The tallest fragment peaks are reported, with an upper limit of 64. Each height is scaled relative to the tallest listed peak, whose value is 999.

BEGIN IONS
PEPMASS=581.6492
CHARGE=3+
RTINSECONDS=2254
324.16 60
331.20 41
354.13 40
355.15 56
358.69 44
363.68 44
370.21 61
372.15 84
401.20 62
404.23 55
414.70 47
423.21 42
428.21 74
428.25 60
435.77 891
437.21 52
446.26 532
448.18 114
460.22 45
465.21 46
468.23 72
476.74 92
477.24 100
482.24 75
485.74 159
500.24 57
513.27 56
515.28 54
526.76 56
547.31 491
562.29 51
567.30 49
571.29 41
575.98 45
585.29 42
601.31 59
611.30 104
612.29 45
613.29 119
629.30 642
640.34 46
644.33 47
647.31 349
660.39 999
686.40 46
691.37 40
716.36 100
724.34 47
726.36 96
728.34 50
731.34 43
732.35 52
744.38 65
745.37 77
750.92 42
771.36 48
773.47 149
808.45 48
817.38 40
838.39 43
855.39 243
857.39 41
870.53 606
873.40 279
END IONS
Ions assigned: 446.26 = y4, 547.31 = y5, 660.39 = y6, 773.47 = y7, 870.53 = y8, 435.77 = y8 2+, 686.40 = y12 2+, 372.15 = b3, 500.24 = b4, 647.31 = b5, 324.16 = b5 2+, 744.38 = b6, 873.40 = b7, 437.21 = b7 2+, 485.74 = b8 2+, 331.20 = y3-H2O, 428.25 = y4-H2O, 482.24 = b4-H2O, 629.30 = b5-H2O, 726.36 = b6-H2O, 363.68 = b6-H2O 2+, 855.39 = b7-H2O, 428.21 = b7-H2O 2+, 476.74 = b8-H2O 2+, 640.34 = b11-H2O 2+, 401.20 = int. TPTT, 404.23 = int. QKF, 477.24 = b8-H2O 2+ isotope
Proposed sequence: ENQKFPEPIITPTTK, probability 99%
Modifications: none; Matched intensity: 76%; Backbone bonds with an ion: 9 of 14; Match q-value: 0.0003; Protein: Phosphoribosylaminoimidazole-succinocarboxamide synthase (purC, A0A5C6LIW6); Protein positions: 132-146; Neutral mass: 1741.926 Da

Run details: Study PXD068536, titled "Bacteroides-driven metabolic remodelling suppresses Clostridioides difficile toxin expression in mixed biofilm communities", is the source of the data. Sample source (organism): Phocaeicola dorei CL02T00C15. The study asks how Bacteroides species change Clostridioides difficile toxin expression in mixed biofilms. Proteomics compares Phocaeicola (Bacteroides) dorei biofilms grown alone with biofilms co-cultured with C. difficile, three biological replicates each. Protein digestion was performed with trypsin. Instrument = timsTOF Pro.